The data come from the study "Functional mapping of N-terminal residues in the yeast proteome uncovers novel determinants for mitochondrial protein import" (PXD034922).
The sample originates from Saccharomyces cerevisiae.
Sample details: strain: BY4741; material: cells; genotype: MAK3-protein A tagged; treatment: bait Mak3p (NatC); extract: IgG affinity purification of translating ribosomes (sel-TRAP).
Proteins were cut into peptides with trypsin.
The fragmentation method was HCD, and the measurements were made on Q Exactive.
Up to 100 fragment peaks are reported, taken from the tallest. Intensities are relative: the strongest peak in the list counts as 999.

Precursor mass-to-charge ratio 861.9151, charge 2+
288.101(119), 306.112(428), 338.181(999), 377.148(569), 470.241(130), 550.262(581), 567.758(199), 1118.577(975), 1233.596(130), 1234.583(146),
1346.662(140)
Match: SSMAIDPQMLVPDYR
Confidence: 90%
Modified residues: none
Elemental formula: C74H119N19O24S2
Calculated monoisotopic mass: 1721.8117 Da
Error: +2.3 ppm
Matched intensity: 92%
Cleavages seen: 6 of 14
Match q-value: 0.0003
From protein: GTPase-activating protein BEM2/IPL2 (BEM2, P39960)
Protein positions: 306-320
Order taken from the database: S1-M3, P7-V11, P12-D13, Y14-R15
Identified fragments:
288.101  b3-H2O
306.112  b3
338.181  y2
377.148  b4
470.241  int. PQML
550.262  y4
1118.577  y9
1233.596  y10
1346.662  y11